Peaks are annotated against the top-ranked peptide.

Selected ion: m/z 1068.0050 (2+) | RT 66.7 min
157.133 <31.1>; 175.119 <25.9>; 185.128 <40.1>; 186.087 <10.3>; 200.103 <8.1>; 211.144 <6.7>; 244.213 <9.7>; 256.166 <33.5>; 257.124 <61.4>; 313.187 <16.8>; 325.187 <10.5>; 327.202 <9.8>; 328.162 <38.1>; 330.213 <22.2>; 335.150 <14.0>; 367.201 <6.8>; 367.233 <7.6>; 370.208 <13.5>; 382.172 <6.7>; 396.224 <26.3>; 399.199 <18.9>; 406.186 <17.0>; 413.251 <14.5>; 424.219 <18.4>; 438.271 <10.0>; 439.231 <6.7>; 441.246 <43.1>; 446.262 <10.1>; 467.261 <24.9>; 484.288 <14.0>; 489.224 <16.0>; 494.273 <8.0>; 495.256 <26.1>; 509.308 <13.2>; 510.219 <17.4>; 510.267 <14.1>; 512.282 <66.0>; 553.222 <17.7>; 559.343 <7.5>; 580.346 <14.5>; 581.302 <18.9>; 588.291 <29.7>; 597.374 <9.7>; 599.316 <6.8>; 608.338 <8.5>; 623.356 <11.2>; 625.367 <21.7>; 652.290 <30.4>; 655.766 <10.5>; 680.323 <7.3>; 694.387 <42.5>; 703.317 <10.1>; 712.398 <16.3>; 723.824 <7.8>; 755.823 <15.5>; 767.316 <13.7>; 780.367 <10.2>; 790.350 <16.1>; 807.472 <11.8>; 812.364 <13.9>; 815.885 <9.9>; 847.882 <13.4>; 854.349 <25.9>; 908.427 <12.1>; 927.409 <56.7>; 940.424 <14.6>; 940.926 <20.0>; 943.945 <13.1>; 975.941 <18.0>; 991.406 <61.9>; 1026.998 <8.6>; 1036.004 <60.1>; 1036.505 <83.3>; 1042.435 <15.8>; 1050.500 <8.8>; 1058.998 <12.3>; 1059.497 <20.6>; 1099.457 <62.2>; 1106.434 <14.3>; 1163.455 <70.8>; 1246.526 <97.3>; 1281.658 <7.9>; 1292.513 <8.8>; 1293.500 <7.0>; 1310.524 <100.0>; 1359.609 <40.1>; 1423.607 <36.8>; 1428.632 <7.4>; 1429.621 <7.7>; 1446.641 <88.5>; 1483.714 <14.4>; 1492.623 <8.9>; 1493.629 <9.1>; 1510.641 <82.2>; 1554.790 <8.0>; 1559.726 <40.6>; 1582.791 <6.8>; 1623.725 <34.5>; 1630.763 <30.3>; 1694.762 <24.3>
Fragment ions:
175.119,y1 +R
335.150,y2 +C[Carbamidomethyl]
406.186,y3 +A
553.222,y4 +M[Oxidation]
652.290,y5 +V
767.316,y6 +D
854.349,y7 +S
991.406,y8 +H
1106.434,y9 +D
1163.455,y10 +G
1310.524,y11 +F
655.766,y11 2+
1423.607,y12 +I
1510.641,y13 +S
755.823,y13 2+
1623.725,y14 +L
812.364,y14 2+
1694.762,y15 +A
847.882,y15 2+
940.424,y17 2+ +GQ
975.941,y18 2+ +A
185.128,b2 +AL
256.166,b3 +A
313.187,b4 +G
441.246,b5 +Q
512.282,b6 +A
625.367,b7 +L
712.398,b8 +S
1281.658,b13
1483.714,b15 +SD
1582.791,b16 +V
489.224,y4-CH4SO
588.291,y5-CH4SO
703.317,y6-CH4SO
790.350,y7-CH4SO
927.409,y8-CH4SO
1042.435,y9-CH4SO
1099.457,y10-CH4SO
1246.526,y11-CH4SO
1292.513,y11-H2O
1293.500,y11-NH3
1359.609,y12-CH4SO
1446.641,y13-CH4SO
1492.623,y13-H2O
723.824,y13-CH4SO 2+
1559.726,y14-CH4SO
780.367,y14-CH4SO 2+
1630.763,y15-CH4SO
815.885,y15-CH4SO 2+
908.427,y17-CH4SO 2+
943.945,y18-CH4SO 2+
424.219,b5-NH3
494.273,b6-H2O
495.256,b6-NH3
608.338,b7-NH3
694.387,b8-H2O
807.472,b9-H2O
157.133,a2
413.251,a5
484.288,a6
597.374,a7
1554.790,a16
1036.004,p-CH4SO 2+
1058.998,p-H2O 2+
1059.497,p-NH3 2+
186.087,internal GQ
200.103,internal QA
257.124,internal AGQ
328.162,internal AGQA
370.208,internal LAGQ
940.926,y17 2+ M+1
1036.505,p-CH4SO 2+ M+1
1493.629,y13-H2O M+1
Top candidate: ALAGQALSIFGDHSDVM[Oxidation]AC[Carbamidomethyl]R - 0.99
Mods: oxidation on M17 and carbamidomethylation on C19
Molecular formula: C89H143N27O30S2
Theoretical neutral mass: 2133.9936 Da
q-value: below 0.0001
Taxon: Entamoeba histolytica
Observed mass: 2133.995 Da
Stretches of unproven order: A1-L2

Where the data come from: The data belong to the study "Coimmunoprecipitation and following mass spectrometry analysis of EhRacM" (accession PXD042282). Sample organism: Entamoeba histolytica HM-1:IMSS. Recorded for this sample: strain: HM-1:IMSS; material: trophozoites; genotype: empty vector (pEhEx-HA mock); treatment: DSP crosslinking; medium: BIS medium; extract: anti-HA co-immunoprecipitation eluate. Proteolysis was carried out with trypsin. Spectra from Orbitrap Fusion Lumos.